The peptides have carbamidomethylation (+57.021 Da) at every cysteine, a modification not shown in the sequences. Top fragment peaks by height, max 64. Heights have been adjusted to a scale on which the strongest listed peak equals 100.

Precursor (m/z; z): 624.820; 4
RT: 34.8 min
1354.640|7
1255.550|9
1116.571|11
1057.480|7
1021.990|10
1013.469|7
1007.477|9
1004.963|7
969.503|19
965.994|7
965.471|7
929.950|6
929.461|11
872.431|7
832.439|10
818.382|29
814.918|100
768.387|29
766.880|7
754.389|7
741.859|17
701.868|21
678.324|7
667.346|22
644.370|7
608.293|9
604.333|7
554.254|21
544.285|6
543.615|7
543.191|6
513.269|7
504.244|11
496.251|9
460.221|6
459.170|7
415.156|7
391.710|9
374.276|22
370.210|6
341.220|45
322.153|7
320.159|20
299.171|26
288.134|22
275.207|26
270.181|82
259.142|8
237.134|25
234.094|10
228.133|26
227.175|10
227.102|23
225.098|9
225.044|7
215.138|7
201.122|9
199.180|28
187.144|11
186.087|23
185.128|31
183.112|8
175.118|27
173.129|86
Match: [+43.0058]-LIAINANDPEASKFHDIDDVKK, 90%
PTMs: carbamylation on the N-terminus
Calculated monoisotopic mass: 2495.2656 Da
Share of listed intensity explained: 40%
Cleavages seen: 13 of 21
Order taken from the database: L1-I2, N5-A6, P9-E10, A11-K13, D16-I17
Ions assigned: 270.181 = b2, 275.207 = y2, 299.171 = int(AIN), 341.220 = b3, 370.210 = int(AINA), 374.276 = y3, 415.156 = int(NAND), 459.170 = int(DIDD), 513.269 = int(PEASK), 543.615 = y14(3+), 604.333 = y5, 701.868 = y12(2+), 814.918 = y14(2+), 832.439 = y7, 872.431 = y15(2+), 929.461 = y16(2+), 969.503 = y8, 1013.469 = y18-NH3(2+), 1021.990 = y18(2+), 1116.571 = y9

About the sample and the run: The specimen is from Homo sapiens. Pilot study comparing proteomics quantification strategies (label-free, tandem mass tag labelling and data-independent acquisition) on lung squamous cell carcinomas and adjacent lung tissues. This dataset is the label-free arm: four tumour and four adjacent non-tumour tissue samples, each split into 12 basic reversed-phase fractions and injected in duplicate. Sample conditions: material: lung tissue; clinical group: adjacent non-tumor lung; method: label-free LC-MS/MS, Q Exactive, basic reversed-phase fractionation; fraction: bRPLC fraction 03. Protein cleavage by trypsin. Peptide fragmentation: HCD.